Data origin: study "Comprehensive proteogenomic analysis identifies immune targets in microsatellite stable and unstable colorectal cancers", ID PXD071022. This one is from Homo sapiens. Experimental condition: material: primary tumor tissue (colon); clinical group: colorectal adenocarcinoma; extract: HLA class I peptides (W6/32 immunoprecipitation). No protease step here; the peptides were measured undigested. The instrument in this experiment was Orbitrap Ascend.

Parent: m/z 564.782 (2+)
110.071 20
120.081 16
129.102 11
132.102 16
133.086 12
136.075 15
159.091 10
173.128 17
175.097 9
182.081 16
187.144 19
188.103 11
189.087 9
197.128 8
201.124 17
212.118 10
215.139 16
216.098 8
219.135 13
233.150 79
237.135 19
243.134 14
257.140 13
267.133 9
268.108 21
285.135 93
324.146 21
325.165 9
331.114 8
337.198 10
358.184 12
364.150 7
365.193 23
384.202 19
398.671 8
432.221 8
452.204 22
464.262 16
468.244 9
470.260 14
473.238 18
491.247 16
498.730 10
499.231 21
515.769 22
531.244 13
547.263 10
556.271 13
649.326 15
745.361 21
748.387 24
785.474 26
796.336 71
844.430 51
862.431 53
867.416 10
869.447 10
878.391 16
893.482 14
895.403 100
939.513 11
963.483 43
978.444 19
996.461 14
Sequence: FHVGAHVNTF
Probability: 99%
Not ruled out: none close
Modifications: none
Chemical formula: C53H73N15O13
Monoisotopic mass: 1127.5512 Da
Explained intensity: 34%
Cleavages seen: 7 of 9
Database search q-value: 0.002
Observed mass: 1127.549 Da
Residues whose order the peaks leave open: G4-H6
Fragment matches:
  110.07 imm(H)
  120.08 imm(F)
  257.14 a2
  267.13 y2
  285.14 b2
  325.17 b6 2+
  364.15 y3-NH3
  365.19 internal HVGA
  384.20 b3
  473.24 b9-H2O 2+
  491.25 y9 2+
  556.27 precursor-NH3 2+
  745.36 y7
  748.39 b7
  844.43 y8
  862.43 b8
  963.48 b9